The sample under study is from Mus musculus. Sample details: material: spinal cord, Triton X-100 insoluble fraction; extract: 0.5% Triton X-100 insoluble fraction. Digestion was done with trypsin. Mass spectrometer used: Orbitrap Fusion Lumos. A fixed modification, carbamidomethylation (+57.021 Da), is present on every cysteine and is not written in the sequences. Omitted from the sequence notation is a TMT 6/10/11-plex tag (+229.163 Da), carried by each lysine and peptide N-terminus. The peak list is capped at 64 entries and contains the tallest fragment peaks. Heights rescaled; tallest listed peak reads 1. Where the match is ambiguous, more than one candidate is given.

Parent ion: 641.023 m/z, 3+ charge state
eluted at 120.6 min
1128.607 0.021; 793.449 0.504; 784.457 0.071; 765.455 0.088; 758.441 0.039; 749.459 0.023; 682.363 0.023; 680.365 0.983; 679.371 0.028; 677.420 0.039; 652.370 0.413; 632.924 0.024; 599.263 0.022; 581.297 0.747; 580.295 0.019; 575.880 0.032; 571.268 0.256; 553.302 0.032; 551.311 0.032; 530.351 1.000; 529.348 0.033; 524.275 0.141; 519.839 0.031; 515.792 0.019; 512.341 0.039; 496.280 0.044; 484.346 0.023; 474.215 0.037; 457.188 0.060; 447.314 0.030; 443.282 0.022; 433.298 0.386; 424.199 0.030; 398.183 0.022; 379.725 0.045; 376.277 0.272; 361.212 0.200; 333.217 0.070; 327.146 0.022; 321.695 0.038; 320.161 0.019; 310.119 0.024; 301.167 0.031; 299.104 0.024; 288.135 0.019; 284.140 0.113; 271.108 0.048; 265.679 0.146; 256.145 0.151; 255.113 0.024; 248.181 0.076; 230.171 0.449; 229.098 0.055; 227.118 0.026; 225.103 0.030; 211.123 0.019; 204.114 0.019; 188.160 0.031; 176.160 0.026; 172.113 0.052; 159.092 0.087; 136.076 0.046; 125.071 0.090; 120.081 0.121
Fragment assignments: [(530.351, "y3"), (680.365, "b4"), (581.297, "b3"), (793.449, "b5"), (230.171, "intact tag"), (652.370, "a4"), (433.298, "y2"), (376.277, "y1"), (361.212, "b1"), (256.145, "int(PW-CO)"), (265.679, "y3^2"), (524.275, "b2"), (120.081, "imm. F"), (284.140, "int(PW)"), (765.455, "a5"), (159.092, "imm. W"), (333.217, "a1"), (136.076, "imm. Y"), (496.280, "a2"), (677.420, "y4"), (512.341, "y3-H2O"), (553.302, "a3"), (599.263, "int(PWN[Ammonia-loss]AF)"), (1128.607, "y8"), (320.161, "int(YGV)")]
Potential peptides:
#1 MYGVLPWN[Ammonia-loss]AFPGK, probability 70%